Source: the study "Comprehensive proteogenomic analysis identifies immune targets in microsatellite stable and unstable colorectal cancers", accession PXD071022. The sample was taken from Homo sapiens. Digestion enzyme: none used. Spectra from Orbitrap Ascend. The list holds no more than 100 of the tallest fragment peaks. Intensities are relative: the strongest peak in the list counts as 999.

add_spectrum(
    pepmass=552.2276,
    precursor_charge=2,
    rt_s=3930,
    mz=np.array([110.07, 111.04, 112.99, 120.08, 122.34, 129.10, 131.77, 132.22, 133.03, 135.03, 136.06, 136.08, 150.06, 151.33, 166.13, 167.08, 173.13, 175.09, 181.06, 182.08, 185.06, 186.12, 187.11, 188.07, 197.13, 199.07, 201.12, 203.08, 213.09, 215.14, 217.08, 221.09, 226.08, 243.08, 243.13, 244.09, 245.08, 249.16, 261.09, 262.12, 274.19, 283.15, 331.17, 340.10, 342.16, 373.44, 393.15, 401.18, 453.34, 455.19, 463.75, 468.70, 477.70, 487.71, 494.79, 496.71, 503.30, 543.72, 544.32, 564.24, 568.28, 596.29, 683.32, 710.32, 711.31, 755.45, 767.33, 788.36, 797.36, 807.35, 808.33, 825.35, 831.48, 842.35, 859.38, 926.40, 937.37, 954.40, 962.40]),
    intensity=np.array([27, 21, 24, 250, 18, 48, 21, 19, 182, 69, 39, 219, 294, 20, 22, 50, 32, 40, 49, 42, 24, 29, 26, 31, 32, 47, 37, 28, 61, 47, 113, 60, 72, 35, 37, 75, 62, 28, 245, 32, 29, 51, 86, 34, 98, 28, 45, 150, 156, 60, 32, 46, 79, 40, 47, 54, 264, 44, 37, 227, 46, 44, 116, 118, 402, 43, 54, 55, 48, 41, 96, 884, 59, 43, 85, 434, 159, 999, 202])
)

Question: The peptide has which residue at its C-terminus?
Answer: M = methionine.

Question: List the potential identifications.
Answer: DERYFNEM (confident)

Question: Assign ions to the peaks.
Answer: 120.08 is imm(F); 136.08 is imm(Y); 150.06 is y1; 217.08 is a2; 226.08 is int NE-H2O; 244.09 is int NE; 245.08 is b2; 261.09 is y2-H2O; 262.12 is int FN; 393.15 is y3; 401.18 is b3; 468.70 is b7-H2O++; 477.70 is b7++; 543.72 is parent-NH3++; 564.24 is b4; 596.29 is int ERYF; 683.32 is a5; 711.31 is b5; 797.36 is a6; 807.35 is b6-H2O; 808.33 is b6-NH3; 825.35 is b6; 842.35 is y6-NH3; 859.38 is y6; 926.40 is a7; 937.37 is b7-NH3; 954.40 is b7